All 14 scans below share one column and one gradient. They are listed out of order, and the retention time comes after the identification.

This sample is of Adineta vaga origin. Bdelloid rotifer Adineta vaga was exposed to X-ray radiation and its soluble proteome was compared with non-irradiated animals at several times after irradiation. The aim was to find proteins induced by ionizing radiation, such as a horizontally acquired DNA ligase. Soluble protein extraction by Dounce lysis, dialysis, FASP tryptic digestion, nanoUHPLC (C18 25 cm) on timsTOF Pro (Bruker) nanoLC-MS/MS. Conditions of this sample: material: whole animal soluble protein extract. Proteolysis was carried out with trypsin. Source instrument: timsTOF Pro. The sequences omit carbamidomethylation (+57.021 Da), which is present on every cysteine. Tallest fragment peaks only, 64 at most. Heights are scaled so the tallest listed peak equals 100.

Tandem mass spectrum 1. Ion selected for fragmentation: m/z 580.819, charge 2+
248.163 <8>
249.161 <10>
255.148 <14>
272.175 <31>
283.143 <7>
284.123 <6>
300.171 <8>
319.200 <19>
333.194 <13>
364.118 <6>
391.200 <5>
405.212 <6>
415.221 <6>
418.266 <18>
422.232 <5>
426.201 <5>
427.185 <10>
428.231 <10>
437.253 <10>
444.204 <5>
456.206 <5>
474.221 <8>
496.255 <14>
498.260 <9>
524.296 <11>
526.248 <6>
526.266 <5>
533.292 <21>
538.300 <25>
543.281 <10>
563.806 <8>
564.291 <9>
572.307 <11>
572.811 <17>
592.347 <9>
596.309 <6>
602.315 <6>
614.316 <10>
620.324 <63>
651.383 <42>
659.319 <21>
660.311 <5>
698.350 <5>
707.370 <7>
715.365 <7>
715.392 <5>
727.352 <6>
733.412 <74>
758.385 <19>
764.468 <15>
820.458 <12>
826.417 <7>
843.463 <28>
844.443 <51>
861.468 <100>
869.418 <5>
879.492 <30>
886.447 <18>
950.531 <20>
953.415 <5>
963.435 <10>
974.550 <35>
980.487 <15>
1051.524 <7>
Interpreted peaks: 248.163 y2, 319.200 y3, 418.266 y4, 533.292 y5, 620.324 y6, 733.412 y7, 861.468 y8, 974.550 y9, 300.171 b2, 428.231 b3, 602.315 y6-H2O, 715.392 y7-H2O, 843.463 y8-H2O, 844.443 y8-NH3, 422.232 y8-H2O^2, 272.175 a2, 572.307 precursor-NH3^2, 415.221 internal LSDV
First choice: WLQLSDVATK
Match confidence: 99%
RT: 54.4 min

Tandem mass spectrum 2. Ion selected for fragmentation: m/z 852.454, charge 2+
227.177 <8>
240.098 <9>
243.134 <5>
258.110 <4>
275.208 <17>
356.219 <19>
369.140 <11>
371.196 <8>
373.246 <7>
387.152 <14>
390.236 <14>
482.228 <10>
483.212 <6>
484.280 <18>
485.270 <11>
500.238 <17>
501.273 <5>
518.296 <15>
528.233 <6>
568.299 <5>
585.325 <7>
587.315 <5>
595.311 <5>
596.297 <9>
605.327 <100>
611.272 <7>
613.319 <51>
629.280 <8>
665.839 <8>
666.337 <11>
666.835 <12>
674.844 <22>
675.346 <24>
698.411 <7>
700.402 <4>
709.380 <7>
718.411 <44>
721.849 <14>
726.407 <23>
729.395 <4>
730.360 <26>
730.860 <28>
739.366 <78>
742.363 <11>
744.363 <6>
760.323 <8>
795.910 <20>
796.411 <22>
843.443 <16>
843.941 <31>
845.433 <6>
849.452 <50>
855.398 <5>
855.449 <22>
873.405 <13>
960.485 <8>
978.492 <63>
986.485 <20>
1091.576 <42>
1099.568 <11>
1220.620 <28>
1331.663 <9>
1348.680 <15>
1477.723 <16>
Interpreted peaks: 275.208 y2, 390.236 y3, 518.296 y4, 605.327 y5, 718.411 y6, 849.452 y7, 978.492 y8, 1091.576 y9, 1220.620 y10, 1348.680 y11, 674.844 y11^2, 1477.723 y12, 739.366 y12^2, 795.910 y13^2, 227.177 b2, 356.219 b3, 484.280 b4, 613.319 b5, 726.407 b6, 855.449 b7, 986.485 b8, 1099.568 b9, 501.273 y4-NH3, 587.315 y5-H2O, 700.402 y6-H2O, 960.485 y8-H2O, 1331.663 y11-NH3, 665.839 y11-H2O^2, 666.337 y11-NH3^2, 730.360 y12-H2O^2, 730.860 y12-NH3^2, 595.311 b5-H2O, 596.297 b5-NH3, 709.380 b6-NH3, 585.325 a5, 698.411 a6, 843.443 precursor-H2O^2, 843.941 precursor-NH3^2, 240.098 internal EQ-H2O, 243.134 internal IE, 258.110 internal EQ, 369.140 internal EQE-H2O, 371.196 internal IEQ, 387.152 internal EQE, 500.238 internal IEQE, 666.835 y11-NH3^2 isotope, 675.346 y11^2 isotope, 796.411 y13^2 isotope
First choice: LIEQELEMISQDKK
Match confidence: 99%
RT: 55.1 min

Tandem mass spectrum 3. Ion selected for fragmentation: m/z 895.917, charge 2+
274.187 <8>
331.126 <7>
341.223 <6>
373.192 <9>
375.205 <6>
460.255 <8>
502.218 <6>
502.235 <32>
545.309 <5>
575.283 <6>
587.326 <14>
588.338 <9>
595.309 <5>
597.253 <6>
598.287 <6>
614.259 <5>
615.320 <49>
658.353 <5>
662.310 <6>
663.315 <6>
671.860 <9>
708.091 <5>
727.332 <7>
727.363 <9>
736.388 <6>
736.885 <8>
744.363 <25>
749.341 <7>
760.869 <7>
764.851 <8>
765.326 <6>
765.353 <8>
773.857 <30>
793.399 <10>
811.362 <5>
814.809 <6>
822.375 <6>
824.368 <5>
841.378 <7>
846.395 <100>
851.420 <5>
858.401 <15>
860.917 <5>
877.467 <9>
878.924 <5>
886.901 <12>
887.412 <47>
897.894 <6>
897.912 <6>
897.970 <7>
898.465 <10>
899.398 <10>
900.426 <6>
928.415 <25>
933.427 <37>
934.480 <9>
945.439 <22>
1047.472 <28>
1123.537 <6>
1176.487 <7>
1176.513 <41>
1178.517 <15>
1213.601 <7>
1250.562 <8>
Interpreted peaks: 274.187 y2, 460.255 y4, 575.283 y5, 662.310 y6, 749.341 y7, 846.395 y8, 933.427 y9, 1047.472 y10, 1176.513 y11, 773.857 y14^2, 373.192 b3, 502.235 b4, 615.320 b5, 744.363 b6, 858.401 b7, 945.439 b8, 764.851 y14-H2O^2, 598.287 b5-NH3, 727.332 b6-NH3, 841.378 b7-NH3, 928.415 b8-NH3, 587.326 a5, 886.901 precursor-H2O^2, 887.412 precursor-NH3^2, 331.126 internal ENS, 765.353 y14-H2O^2 isotope
First choice: MLQELENSPSSDADVR
Match confidence: 99%
RT: 42.2 min

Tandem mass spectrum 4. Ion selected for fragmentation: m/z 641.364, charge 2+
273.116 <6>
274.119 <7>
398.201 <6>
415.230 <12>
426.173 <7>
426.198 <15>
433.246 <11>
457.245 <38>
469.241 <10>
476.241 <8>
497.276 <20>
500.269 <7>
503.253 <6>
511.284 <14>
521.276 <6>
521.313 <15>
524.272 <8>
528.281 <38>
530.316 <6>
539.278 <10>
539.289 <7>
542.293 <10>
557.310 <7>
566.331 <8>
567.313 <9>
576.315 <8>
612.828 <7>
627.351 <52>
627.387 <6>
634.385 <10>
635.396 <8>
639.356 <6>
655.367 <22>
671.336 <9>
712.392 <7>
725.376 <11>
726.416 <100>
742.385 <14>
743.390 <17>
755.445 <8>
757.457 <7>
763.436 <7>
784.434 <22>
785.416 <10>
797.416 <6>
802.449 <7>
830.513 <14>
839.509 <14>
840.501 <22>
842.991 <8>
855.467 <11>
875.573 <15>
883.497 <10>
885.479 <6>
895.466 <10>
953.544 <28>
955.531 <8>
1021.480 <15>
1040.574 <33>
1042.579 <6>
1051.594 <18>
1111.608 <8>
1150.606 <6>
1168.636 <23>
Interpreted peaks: 457.245 y3, 528.281 y4, 627.351 y5, 726.416 y6, 839.509 y7, 953.544 y8, 1040.574 y9, 1111.608 y10, 1168.636 y11, 655.367 b7, 1150.606 y11-H2O, 576.315 y11-NH3^2, 426.198 b5-NH3, 539.278 b6-NH3, 433.246 internal VVAY
First choice: LGASNIVVAYFK
Match confidence: 99%
RT: 65.9 min

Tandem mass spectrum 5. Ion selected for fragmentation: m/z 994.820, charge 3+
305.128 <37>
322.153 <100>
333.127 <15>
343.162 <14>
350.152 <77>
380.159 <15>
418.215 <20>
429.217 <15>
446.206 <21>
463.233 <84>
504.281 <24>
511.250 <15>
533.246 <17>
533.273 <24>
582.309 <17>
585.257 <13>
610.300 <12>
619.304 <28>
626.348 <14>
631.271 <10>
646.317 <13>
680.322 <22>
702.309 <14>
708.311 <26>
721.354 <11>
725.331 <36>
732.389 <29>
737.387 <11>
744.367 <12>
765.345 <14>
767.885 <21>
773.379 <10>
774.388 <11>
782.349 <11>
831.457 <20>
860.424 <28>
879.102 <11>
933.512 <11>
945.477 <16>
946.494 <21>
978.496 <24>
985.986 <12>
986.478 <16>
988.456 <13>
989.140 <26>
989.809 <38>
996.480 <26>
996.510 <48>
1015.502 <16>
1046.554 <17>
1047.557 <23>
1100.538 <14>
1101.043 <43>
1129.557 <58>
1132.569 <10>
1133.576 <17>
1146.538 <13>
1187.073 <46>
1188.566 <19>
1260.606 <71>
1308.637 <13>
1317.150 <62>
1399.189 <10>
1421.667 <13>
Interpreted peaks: 504.281 y4, 619.304 y5, 732.389 y6, 831.457 y7, 1046.554 y9, 646.317 y11^2, 860.424 y14^2, 945.477 y16^2, 1101.043 y19^2, 1129.557 y20^2, 1187.073 y21^2, 1260.606 y22^2, 1317.150 y23^2, 350.152 b2, 463.233 b3, 610.300 b4, 725.331 b5, 782.349 b6, 1308.637 y23-NH3^2, 1146.538 b10-H2O, 322.153 a2, 582.309 a4, 989.140 precursor-NH3^3, 429.217 internal WIE, 446.206 internal MNTV
First choice: WYLFDGPVDAVWIENMNTVLDDNKK
Match confidence: 99%
RT: 96.8 min

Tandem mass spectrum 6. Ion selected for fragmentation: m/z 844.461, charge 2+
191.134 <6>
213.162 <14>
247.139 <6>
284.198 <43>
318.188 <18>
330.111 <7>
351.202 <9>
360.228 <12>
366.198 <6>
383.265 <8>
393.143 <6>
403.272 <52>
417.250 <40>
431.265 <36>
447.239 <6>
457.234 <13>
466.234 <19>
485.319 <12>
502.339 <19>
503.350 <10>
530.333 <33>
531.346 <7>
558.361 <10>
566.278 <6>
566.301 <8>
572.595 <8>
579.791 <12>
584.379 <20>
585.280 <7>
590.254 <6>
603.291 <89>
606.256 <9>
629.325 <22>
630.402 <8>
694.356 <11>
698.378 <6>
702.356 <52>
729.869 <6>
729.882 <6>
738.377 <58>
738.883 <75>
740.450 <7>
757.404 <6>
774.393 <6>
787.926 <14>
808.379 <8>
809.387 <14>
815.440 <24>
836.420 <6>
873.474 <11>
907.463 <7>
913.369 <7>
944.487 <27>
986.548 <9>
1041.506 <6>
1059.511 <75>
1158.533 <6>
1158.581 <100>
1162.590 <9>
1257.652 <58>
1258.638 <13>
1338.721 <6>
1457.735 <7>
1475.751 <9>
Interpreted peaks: 351.202 y3, 466.234 y4, 603.291 y5, 702.356 y6, 815.440 y7, 944.487 y8, 1059.511 y9, 1158.581 y10, 579.791 y10^2, 1257.652 y11, 629.325 y11^2, 1475.751 y13, 738.377 y13^2, 787.926 y14^2, 213.162 b2, 284.198 b3, 431.265 b4, 530.333 b5, 873.474 b8, 986.548 b9, 585.280 y5-H2O, 1041.506 y9-H2O, 694.356 y12-NH3^2, 1457.735 y13-H2O, 729.869 y13-NH3^2, 403.272 a4, 502.339 a5, 417.250 internal VAFV, 738.883 y13^2 isotope
First choice: LVAFVVDELVHDGFK
Match confidence: 99%
RT: 83.0 min

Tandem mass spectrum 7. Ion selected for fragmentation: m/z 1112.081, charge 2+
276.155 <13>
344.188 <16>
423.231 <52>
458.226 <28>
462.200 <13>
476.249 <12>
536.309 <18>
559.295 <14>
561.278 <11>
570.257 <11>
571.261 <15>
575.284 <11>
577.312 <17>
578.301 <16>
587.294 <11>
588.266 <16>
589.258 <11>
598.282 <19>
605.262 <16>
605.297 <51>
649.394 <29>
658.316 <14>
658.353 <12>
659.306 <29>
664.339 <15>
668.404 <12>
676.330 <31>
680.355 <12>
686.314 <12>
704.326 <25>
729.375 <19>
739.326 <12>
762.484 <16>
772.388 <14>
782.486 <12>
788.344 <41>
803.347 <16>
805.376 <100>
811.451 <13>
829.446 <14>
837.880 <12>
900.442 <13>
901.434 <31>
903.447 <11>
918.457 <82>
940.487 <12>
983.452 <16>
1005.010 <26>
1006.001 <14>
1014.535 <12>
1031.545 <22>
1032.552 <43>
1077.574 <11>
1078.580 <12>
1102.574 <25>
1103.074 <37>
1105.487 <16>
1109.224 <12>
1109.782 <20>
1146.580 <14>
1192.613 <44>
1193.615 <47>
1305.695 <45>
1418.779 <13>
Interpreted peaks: 276.155 y2, 423.231 y3, 536.309 y4, 649.394 y5, 762.484 y6, 1077.574 y9, 1192.613 y10, 1305.695 y11, 1418.779 y12, 940.487 y16^2, 1005.010 y17^2, 344.188 b3, 458.226 b4, 605.297 b5, 676.330 b6, 805.376 b7, 918.457 b8, 1031.545 b9, 1146.580 b10, 588.266 b5-NH3, 658.316 b6-H2O, 659.306 b6-NH3, 788.344 b7-NH3, 900.442 b8-H2O, 901.434 b8-NH3, 1103.074 precursor-H2O^2, 462.200 internal ENFA, 1078.580 y9 isotope, 1193.615 y10 isotope
First choice: TLENFAEIIDADEILLFEK
Match confidence: 99%
RT: 98.9 min

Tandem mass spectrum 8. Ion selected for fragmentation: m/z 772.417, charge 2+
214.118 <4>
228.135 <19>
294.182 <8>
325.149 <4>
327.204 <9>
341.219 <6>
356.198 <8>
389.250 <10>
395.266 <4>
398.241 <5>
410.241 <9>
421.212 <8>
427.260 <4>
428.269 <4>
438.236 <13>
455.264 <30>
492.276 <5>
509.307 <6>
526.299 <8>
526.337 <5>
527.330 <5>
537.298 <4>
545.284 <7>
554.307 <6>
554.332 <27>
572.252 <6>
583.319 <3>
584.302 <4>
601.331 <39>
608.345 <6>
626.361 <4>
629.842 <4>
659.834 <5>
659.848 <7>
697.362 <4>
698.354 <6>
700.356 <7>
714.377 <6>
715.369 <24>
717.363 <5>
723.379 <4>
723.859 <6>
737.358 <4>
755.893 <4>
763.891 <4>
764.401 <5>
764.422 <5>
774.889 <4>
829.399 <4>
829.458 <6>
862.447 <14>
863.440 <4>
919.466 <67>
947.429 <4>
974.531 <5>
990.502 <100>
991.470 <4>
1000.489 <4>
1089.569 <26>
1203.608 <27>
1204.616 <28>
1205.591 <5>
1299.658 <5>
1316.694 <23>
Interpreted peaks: 389.250 y3, 601.331 y5, 715.369 y6, 862.447 y7, 919.466 y8, 990.502 y9, 1089.569 y10, 545.284 y10^2, 1203.608 y11, 1316.694 y12, 228.135 b2, 341.219 b3, 455.264 b4, 554.332 b5, 829.458 b8, 583.319 y5-H2O, 584.302 y5-NH3, 697.362 y6-H2O, 698.354 y6-NH3, 1299.658 y12-NH3, 714.377 y13-NH3^2, 438.236 b4-NH3, 537.298 b5-NH3, 608.345 b6-NH3, 526.337 a5, 763.891 precursor-NH3^2, 214.118 internal NV, 327.204 internal LNV, 398.241 internal LNVA, 1204.616 y11 isotope
First choice: VQLNVAGFNPDTIR
Match confidence: 99%
RT: 64.1 min

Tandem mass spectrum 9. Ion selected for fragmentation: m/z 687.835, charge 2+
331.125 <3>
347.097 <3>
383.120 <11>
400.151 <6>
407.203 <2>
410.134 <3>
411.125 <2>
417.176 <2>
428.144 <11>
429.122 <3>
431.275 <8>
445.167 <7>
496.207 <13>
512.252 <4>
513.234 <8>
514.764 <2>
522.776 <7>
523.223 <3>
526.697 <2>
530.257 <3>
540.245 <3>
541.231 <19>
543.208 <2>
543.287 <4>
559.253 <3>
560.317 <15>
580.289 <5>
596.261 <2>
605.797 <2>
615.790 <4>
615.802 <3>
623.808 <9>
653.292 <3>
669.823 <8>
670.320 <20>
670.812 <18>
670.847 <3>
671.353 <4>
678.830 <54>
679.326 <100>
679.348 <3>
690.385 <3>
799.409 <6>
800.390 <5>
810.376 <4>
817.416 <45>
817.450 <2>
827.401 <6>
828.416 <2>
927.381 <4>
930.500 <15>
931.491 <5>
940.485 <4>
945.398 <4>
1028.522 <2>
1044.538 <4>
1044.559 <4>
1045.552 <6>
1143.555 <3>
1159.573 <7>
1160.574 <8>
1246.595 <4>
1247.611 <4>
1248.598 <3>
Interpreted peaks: 431.275 y3, 560.317 y4, 817.416 y6, 930.500 y7, 1044.538 y8, 522.776 y8^2, 1159.573 y9, 580.289 y9^2, 1246.595 y10, 623.808 y10^2, 331.125 b3, 445.167 b4, 543.287 y4-NH3, 671.353 y5-NH3, 799.409 y6-H2O, 800.390 y6-NH3, 428.144 b4-NH3, 540.245 b5-H2O, 541.231 b5-NH3, 417.176 a4, 678.830 precursor-H2O^2, 679.326 precursor-NH3^2, 1160.574 y9 isotope
First choice: QSDNIEQEQKR
Match confidence: 99%
RT: 2.7 min

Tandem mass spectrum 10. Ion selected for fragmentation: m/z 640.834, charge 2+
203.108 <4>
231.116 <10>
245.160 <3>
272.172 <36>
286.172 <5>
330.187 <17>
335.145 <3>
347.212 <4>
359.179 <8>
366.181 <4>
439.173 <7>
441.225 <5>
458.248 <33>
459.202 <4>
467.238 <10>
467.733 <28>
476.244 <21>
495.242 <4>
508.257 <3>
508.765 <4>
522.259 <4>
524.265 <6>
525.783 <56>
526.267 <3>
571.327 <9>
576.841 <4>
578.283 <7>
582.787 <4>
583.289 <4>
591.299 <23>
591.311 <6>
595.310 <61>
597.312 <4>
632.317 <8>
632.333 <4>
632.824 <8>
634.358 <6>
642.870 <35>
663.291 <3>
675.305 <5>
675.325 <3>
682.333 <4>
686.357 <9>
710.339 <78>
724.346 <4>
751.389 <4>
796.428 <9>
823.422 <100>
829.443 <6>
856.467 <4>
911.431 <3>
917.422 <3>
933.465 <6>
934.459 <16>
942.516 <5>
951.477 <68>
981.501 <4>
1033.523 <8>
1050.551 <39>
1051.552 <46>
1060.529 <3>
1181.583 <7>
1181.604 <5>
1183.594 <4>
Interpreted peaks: 272.172 y2, 595.310 y4, 710.339 y5, 951.477 y7, 476.244 y7^2, 1050.551 y8, 525.783 y8^2, 1181.583 y9, 591.299 y9^2, 231.116 b2, 330.187 b3, 458.248 b4, 571.327 b5, 686.357 b6, 823.422 b7, 578.283 y4-NH3, 933.465 y7-H2O, 934.459 y7-NH3, 467.238 y7-H2O^2, 467.733 y7-NH3^2, 1033.523 y8-NH3, 582.787 y9-NH3^2, 632.317 precursor-NH3^2, 439.173 internal DHW, 583.289 y9-NH3^2 isotope, 632.824 precursor-NH3^2 isotope, 1051.552 y8 isotope
First choice: VMVQIDHWPR
Match confidence: 99%
RT: 44.5 min

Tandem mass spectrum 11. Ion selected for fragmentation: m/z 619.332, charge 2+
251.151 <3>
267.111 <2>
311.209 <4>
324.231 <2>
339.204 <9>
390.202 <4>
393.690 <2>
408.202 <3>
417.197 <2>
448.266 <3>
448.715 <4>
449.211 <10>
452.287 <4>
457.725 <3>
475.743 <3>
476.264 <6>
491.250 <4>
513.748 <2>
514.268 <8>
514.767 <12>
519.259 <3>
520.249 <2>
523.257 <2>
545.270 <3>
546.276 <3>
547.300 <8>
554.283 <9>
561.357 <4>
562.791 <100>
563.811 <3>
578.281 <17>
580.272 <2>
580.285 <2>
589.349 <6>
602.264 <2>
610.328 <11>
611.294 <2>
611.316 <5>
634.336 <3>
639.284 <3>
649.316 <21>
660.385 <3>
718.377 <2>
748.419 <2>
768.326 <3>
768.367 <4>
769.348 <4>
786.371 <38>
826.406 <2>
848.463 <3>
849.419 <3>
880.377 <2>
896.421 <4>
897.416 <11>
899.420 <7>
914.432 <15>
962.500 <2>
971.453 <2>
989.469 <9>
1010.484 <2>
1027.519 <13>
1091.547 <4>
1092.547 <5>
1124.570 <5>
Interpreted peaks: 390.202 y3, 649.316 y6, 786.371 y7, 393.690 y7^2, 914.432 y8, 457.725 y8^2, 1027.519 y9, 514.268 y9^2, 1124.570 y10, 562.791 y10^2, 324.231 b3, 452.287 b4, 589.349 b5, 848.463 b8, 962.500 b9, 1091.547 b10, 546.276 b10^2, 768.367 y7-H2O, 769.348 y7-NH3, 896.421 y8-H2O, 897.416 y8-NH3, 448.715 y8-H2O^2, 449.211 y8-NH3^2, 1010.484 y9-NH3, 554.283 y10-NH3^2, 610.328 precursor-H2O^2, 339.204 internal PLQ, 476.264 internal PLQH, 1092.547 b10 isotope
First choice: IPLQHTSANEK
Match confidence: 99%
RT: 7.8 min

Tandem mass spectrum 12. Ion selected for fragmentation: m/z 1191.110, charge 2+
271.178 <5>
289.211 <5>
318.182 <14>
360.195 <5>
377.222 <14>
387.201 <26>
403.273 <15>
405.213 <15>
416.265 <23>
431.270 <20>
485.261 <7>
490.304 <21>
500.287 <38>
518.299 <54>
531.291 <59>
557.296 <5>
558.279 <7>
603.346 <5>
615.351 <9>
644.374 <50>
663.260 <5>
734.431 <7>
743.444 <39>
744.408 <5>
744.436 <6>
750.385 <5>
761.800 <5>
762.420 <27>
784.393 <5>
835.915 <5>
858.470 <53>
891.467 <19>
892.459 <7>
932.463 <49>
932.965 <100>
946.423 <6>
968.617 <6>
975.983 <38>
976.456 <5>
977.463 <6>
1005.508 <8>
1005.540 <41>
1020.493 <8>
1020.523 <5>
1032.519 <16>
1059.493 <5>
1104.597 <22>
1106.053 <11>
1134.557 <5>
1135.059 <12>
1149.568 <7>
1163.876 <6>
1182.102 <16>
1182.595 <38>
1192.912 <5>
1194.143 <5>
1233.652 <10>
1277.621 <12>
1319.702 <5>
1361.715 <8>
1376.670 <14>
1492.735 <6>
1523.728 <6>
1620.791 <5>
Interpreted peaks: 416.265 y3, 531.291 y4, 644.374 y5, 743.444 y6, 858.470 y7, 1005.540 y8, 1104.597 y9, 1233.652 y10, 1361.715 y11, 932.463 y15^2, 975.983 y16^2, 1032.519 y17^2, 1106.053 y18^2, 1134.557 y19^2, 318.182 b3, 431.270 b4, 518.299 b5, 615.351 b6, 762.420 b7, 891.467 b8, 1020.493 b9, 1277.621 b11, 1376.670 b12, 1523.728 b13, 271.178 y2-NH3, 500.287 b5-H2O, 744.408 b7-H2O, 403.273 a4, 490.304 a5, 734.431 a7, 1182.102 precursor-H2O^2, 1182.595 precursor-NH3^2, 405.213 internal GFLS, 932.965 y15^2 isotope, 1135.059 y19^2 isotope
First choice: IGFLSPFEEQEVFDVIDQLR
Match confidence: 99%
RT: 99.3 min

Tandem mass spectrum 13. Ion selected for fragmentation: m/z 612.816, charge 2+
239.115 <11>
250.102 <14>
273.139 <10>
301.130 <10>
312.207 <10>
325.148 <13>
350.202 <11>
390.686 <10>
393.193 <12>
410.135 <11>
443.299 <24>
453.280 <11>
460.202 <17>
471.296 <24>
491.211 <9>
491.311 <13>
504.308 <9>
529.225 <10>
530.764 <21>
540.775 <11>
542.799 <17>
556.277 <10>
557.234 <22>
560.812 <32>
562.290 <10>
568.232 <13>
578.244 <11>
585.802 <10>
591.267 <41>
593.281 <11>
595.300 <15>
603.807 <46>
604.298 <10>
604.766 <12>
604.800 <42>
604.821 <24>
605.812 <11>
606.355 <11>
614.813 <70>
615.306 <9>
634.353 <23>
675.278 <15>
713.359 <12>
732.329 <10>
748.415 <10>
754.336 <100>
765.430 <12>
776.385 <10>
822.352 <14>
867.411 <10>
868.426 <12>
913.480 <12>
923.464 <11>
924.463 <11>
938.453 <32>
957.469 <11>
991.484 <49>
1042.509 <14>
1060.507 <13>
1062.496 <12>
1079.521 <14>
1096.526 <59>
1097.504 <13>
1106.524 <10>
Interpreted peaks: 591.267 y5, 754.336 y6, 867.411 y7, 938.453 y8, 1096.526 y10, 471.296 b5, 634.353 b6, 991.484 b9, 460.202 y4-NH3, 453.280 b5-H2O, 1060.507 b10-H2O, 530.764 b10-H2O^2, 443.299 a5, 606.355 a6, 603.807 precursor-H2O^2, 604.298 precursor-NH3^2
First choice: KGTALYNQDSK
Match confidence: 99%
RT: 3.2 min

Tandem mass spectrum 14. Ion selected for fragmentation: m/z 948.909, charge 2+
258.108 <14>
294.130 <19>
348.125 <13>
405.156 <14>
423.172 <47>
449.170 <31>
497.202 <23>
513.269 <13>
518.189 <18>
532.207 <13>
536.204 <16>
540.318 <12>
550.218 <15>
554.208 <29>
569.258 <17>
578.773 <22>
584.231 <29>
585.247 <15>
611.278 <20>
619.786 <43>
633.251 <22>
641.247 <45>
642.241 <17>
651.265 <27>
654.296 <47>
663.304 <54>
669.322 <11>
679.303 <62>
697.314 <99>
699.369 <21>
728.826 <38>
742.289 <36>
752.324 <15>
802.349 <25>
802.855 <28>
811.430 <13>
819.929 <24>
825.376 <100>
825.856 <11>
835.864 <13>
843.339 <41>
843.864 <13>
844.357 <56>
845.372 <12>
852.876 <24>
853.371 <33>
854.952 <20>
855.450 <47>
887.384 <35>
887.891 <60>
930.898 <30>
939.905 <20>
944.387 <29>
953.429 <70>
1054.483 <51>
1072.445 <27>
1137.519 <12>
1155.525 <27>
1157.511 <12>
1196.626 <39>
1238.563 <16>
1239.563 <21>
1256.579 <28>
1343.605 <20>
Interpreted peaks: 294.130 y3, 423.172 y4, 554.208 y5, 641.247 y6, 742.289 y7, 843.339 y8, 944.387 y9, 1072.445 y10, 497.202 b4, 584.231 b5, 697.314 b6, 825.376 b7, 953.429 b8, 1054.483 b9, 1155.525 b10, 1256.579 b11, 1343.605 b12, 802.349 b14^2, 852.876 b15^2, 405.156 y4-H2O, 536.204 y5-H2O, 679.303 b6-H2O, 1137.519 b10-H2O, 569.258 b10-H2O^2, 1238.563 b11-H2O, 1239.563 b11-NH3, 619.786 b11-H2O^2, 663.304 b12-H2O^2, 728.826 b13-H2O^2, 843.864 b15-H2O^2, 844.357 b15-NH3^2, 887.384 b16-H2O^2, 669.322 a6, 939.905 precursor-H2O^2, 348.125 internal SME, 449.170 internal TSME, 802.855 b14^2 isotope, 853.371 b15^2 isotope, 887.891 b16-H2O^2 isotope
First choice: HTEESIQQTTTSMETSS
Match confidence: 99%
RT: 30.5 min